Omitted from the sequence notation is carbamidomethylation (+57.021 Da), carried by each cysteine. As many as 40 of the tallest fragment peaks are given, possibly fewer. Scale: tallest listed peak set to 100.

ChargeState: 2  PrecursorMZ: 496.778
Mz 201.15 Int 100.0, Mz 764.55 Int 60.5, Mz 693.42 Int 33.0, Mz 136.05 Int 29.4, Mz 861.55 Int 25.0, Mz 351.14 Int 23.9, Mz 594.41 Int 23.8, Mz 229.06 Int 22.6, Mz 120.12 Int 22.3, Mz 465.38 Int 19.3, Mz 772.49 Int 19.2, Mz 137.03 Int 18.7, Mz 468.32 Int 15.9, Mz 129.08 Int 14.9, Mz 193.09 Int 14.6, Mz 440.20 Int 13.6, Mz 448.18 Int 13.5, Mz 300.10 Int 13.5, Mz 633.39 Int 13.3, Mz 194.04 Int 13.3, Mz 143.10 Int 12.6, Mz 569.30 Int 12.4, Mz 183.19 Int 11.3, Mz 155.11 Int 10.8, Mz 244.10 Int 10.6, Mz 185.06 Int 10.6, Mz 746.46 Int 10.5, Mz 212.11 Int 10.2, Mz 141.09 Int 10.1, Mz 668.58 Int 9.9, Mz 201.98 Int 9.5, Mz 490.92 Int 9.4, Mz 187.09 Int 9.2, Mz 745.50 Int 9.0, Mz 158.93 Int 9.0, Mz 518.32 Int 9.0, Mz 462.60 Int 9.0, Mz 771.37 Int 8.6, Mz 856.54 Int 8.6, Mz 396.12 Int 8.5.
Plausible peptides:
1. DLAVENPVK[Label:13C(6)15N(2)] (0.99)
Share of listed intensity explained: 45%; Cleavages seen: 6 of 8; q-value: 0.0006; Protein: Mitochondrial chaperone BCS1 (BCS1L, Q9Y276); Taxon: Homo sapiens; Neutral mass: 991.541 Da
Fragment annotation: 155.11 = y(1) | 201.15 = a(2) | 229.06 = b(2) | 300.10 = b(3) | 351.14 = y(3) | 465.38 = y(4) | 594.41 = y(5) | 693.42 = y(6) | 746.46 = y(7)-H2O | 764.55 = y(7)

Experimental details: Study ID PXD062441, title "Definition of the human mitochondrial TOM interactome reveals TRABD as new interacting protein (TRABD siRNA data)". Taxon: Homo sapiens. Conditions of this sample: strain: HEK293 Flp-In T-REx; material: whole cell lysate; medium: SILAC DMEM high glucose with 10% dialyzed FBS; time: 72 h after siRNA transfection; silac mix: TRABD siRNA versus non-targeting siRNA. For digestion, trypsin was used. Spectra from Orbitrap Ascend, fragmentation method HCD. Fragment tolerance: 0.5 m/z.